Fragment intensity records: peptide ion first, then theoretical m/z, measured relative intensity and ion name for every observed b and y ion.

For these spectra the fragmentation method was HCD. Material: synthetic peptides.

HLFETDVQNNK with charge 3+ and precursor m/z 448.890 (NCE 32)
131.081 2 y2++
147.113 100 y1+
251.150 87 b2+
261.156 22 y2+
301.666 3 y5++
375.199 32 y3+
398.219 37 b3+
503.257 34 y4+
527.261 36 b4+
602.326 24 y5+
628.309 5 b5+
717.353 12 y6+
743.336 44 b6+
818.400 2 y7+

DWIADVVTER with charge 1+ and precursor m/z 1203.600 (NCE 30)
175.119 44 y1+
302.114 21 b2+
405.209 5 y3+
415.198 13 b3+
486.235 7 b4+
504.278 7 y4+
601.262 21 b5+
603.346 100 y5+
700.330 16 b6+
799.398 7 b7+
1088.573 89 y9+

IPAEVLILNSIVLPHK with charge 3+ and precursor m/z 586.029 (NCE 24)
147.113 4 y1+
211.144 8 b2+
284.172 6 y2+
297.192 4 y5++
353.734 8 y6++
381.224 40 y3+
397.250 10 y7++
411.224 4 b4+
454.272 19 y8++
494.309 27 y4+
510.292 15 b5+
510.814 12 y9++
567.356 4 y10++
593.377 100 y5+
623.376 40 b6+
623.898 6 y11++
673.432 6 y12++
706.461 21 y6+
736.460 60 b7+
737.953 6 y13++
773.472 15 y14++
793.493 27 y7+
805.487 4 b15++
821.998 23 y15++
849.544 17 b8+
907.536 25 y8+
963.587 6 b9+
1020.620 8 y9+
1050.619 10 b10+

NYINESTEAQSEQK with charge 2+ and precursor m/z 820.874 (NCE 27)
147.113 2 y1+
275.171 6 y2+
278.114 56 b2+
391.198 42 b3+
404.214 4 y3+
491.246 19 y4+
505.241 5 b4+
619.305 11 y5+
634.283 12 b5+
682.320 5 y12++
690.342 22 y6+
819.384 11 y7+
920.432 18 y8+
1007.464 53 y9+
1136.507 27 y10+
1250.550 100 y11+
1363.634 45 y12+

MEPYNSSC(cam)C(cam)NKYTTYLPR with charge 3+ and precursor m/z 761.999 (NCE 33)
175.119 29 y1+
261.090 51 b2+
272.172 43 y2+
325.187 5 y5++
385.256 25 y3+
548.319 17 y4+
649.367 38 y5+
658.327 6 y10++
750.414 66 y6+
781.858 25 y12++
825.374 46 y13++
882.396 92 y14++
913.478 75 y7+
963.927 55 y15++
1012.454 100 y16++
1041.573 9 y8+
1155.616 8 y9+

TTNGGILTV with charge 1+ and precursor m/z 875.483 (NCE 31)
203.103 18 b2+
219.134 33 y2+
317.146 17 b3+
332.218 17 y3+
374.167 21 b4+
431.188 83 b5+
544.273 100 b6+
657.357 28 b7+
758.404 15 b8+

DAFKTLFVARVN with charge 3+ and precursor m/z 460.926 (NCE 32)
133.061 3 y1+
187.071 10 b2+
334.140 4 b3+
388.230 11 y3+
459.267 100 y4+
460.272 22 y8++
462.235 5 b4+
558.336 73 y5+
563.282 11 b5+
676.366 14 b6+
705.404 25 y6+
818.488 8 y7+
823.435 6 b7+
919.536 18 y8+

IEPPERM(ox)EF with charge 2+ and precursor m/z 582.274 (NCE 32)
166.086 2 y1+
243.134 12 b2+
412.684 14 y6++
461.210 100 y7++
598.265 2 y4+
727.308 2 y5+
824.361 25 y6+
921.413 25 y7+

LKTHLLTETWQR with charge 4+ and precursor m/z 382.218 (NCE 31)
175.119 27 y1+
240.650 1 b4++
242.186 10 b2+
245.132 3 y3++
297.192 3 b5++
303.178 100 y2+
343.234 1 b3+
353.734 4 b6++
404.258 9 b7++
468.779 5 b8++
480.293 11 b4+
489.257 45 y3+
519.303 4 b9++
590.305 6 y4+
593.377 11 b5+
706.461 5 b6+
807.509 2 b7+
936.551 3 b8+

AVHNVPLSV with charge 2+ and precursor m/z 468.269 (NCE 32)
118.086 34 y1+
205.118 78 y2+
261.145 1 b5++
308.172 22 b3+
309.672 22 b6++
318.202 2 y3+
409.730 2 b8++
415.255 6 y4+
422.215 54 b4+
521.283 100 b5+
618.336 13 b6+
731.420 15 b7+
818.452 3 b8+

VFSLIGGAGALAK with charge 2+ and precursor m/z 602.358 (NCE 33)
147.113 3 y1+
218.150 7 y2+
247.144 33 b2+
331.234 9 y3+
334.176 29 b3+
379.232 2 y9++
447.260 5 b4+
459.293 9 y5+
530.330 4 y6+
560.344 2 b5+
587.351 17 y7+
644.373 100 y8+
757.457 55 y9+
870.541 14 y10+
957.573 54 y11+
1104.641 4 y12+